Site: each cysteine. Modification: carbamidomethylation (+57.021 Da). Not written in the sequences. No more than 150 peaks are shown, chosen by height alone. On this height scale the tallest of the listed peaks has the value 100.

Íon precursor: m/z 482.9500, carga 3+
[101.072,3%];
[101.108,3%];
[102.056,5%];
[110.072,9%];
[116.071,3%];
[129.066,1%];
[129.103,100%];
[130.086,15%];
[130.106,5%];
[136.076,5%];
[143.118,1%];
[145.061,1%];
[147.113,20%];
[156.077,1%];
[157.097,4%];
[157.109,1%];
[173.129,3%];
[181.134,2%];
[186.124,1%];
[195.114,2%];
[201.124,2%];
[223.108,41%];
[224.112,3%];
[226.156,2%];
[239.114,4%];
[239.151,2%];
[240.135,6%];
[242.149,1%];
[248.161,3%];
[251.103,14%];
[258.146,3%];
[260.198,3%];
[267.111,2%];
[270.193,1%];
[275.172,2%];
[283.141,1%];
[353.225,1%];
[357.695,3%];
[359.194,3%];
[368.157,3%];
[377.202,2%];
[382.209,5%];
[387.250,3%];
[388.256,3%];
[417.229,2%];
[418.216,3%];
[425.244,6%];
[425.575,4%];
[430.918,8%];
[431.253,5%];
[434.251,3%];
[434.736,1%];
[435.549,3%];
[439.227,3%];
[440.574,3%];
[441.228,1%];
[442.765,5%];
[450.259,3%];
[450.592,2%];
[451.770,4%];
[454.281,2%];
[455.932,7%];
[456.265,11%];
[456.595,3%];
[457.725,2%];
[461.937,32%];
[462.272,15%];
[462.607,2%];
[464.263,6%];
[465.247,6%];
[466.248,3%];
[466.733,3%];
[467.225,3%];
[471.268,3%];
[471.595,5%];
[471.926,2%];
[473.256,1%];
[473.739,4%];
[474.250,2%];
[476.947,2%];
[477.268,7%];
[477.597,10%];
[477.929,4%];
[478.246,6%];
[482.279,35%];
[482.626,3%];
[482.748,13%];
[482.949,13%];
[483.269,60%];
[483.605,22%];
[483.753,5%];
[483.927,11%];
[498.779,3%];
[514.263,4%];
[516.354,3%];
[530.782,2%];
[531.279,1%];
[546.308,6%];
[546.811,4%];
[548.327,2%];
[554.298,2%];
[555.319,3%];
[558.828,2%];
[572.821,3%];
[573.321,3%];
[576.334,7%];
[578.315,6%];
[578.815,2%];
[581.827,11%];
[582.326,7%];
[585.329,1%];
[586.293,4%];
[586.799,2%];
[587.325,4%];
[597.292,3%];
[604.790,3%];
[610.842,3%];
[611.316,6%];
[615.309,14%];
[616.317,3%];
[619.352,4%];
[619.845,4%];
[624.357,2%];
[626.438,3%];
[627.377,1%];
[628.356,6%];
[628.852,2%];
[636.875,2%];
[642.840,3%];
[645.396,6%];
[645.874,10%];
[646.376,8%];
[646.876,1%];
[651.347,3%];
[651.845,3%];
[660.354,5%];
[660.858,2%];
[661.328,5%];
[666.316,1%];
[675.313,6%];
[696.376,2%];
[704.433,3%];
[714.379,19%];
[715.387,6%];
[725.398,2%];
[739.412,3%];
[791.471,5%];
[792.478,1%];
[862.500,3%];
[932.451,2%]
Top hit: GVKATQASKSTQLK
Confidence: secure
PTMs: none; Molecular formula: C61H111N19O21; Mass error: +5.5 ppm; Matched intensity: 30%; Bond coverage: 10 of 13; From protein: Condensin complex subunit 3 (NCAPG, Q9BPX3); Position in protein: 935-948; Order not fixed by the main ion series: G1-V2, T5-Q6, S10-T11
Identified fragments: 129.10 -> a(2), 147.11 -> y(1), 130.09 -> y(1)-NH3, 482.95 -> prec+++, 581.83 -> y(11)++, 645.87 -> y(12)++, 646.38 -> y(12)++ isotope, 430.92 -> y(12)+++, 477.27 -> prec-NH3+++, 582.33 -> y(11)++ isotope, 576.33 -> y(5), 546.31 -> y(10)++, 431.25 -> y(12)+++ isotope, 130.11 -> a(2) isotope, 791.47 -> y(7), 546.81 -> y(10)++ isotope, 157.10 -> b(2), 388.26 -> y(3), 101.07 -> immonium Q, 862.50 -> y(8), 573.32 -> y(11)-H2O++ isotope, 260.20 -> y(2), 704.43 -> y(6), 572.82 -> y(11)-H2O++, 101.11 -> immonium K, 476.95 -> prec-H2O+++, 636.88 -> y(12)-H2O++, 725.40 -> b(8)-H2O, 646.88 -> y(12)++ 2nd isotope, 792.48 -> y(7) isotope

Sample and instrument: The sample was taken from Homo sapiens. The method of fragmentation was HCD.